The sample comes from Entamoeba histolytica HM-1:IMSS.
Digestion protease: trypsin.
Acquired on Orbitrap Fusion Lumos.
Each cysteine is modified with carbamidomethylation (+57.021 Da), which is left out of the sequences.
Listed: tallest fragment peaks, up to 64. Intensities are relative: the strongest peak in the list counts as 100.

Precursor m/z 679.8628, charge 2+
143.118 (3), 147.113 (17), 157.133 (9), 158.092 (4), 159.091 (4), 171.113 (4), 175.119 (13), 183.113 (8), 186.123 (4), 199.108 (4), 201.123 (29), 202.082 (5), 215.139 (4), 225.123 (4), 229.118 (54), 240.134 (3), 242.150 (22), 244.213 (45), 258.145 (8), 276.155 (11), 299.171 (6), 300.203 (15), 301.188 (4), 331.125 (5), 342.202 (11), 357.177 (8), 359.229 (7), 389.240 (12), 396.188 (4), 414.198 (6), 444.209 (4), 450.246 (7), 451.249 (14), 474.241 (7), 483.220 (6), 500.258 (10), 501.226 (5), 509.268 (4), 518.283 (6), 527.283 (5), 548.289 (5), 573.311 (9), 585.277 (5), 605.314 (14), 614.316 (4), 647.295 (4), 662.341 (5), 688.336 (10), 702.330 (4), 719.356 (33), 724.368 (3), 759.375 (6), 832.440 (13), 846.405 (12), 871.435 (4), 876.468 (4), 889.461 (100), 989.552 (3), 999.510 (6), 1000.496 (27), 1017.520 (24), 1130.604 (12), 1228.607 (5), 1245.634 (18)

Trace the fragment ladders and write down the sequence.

Precursor (2+) at m/z 679.8628: neutral mass 1357.711 Da.

y ions in order from the C-terminus, measured from water plus a proton (19.018):
y1 147.113: +128.095 = K
y2 276.155: +129.042 = E
y3 389.240: +113.085 = L/I
y4 518.283: +129.043 = E
y5 605.314: +87.031 = S
y6 719.356: +114.042 = N
y7 832.440: +113.084 = L/I
y8 889.461: +57.021 = G
y9 1017.520: +128.059 = Q
y10 1130.604: +113.084 = L/I
y11 1245.634: +115.030 = D
Mass difference, last y ion to MH+: 113.08 = L/I

b ions: N-terminus first, starting mass one proton (1.007):
b2 229.118: +228.111 = possibly D + L/I, or E + V, or M + P (order not shown)
b3 342.202: +113.084 = L/I
b5 527.283: +185.081 = possibly A + N, or G + Q (order not shown)

Result: IDLQGINSEIEK, 1357.709 Da (calculated). The steps do not tell L from I, so the letters chosen there are not shown by the ladders.

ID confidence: 99%
Annotation: 889.461 [y8], 229.118 [b2], 719.356 [y6], 201.123 [a2], 1000.496 [y9-NH3], 1017.520 [y9], 242.150 [int(LQ)], 1245.634 [y11], 147.113 [y1], 605.314 [y5], 832.440 [y7], 1130.604 [y10], 389.240 [y3], 342.202 [b3], 276.155 [y2], 500.258 [y9-H2O(2+)], 357.177 [int(DLQ)], 258.145 [y2-H2O], 518.283 [y4], 414.198 [int(DLQG)], 299.171 [int(LQG)], 999.510 [y9-H2O], 527.283 [b5], 331.125 [int(NSE)], 1228.607 [y11-NH3], 202.082 [int(NS)], 614.316 [y11-H2O(2+)], 509.268 [y9(2+)], 702.330 [y6-NH3], 171.113 [int(GI)], 444.209 [int(INSE)], 143.118 [int(GI-CO)]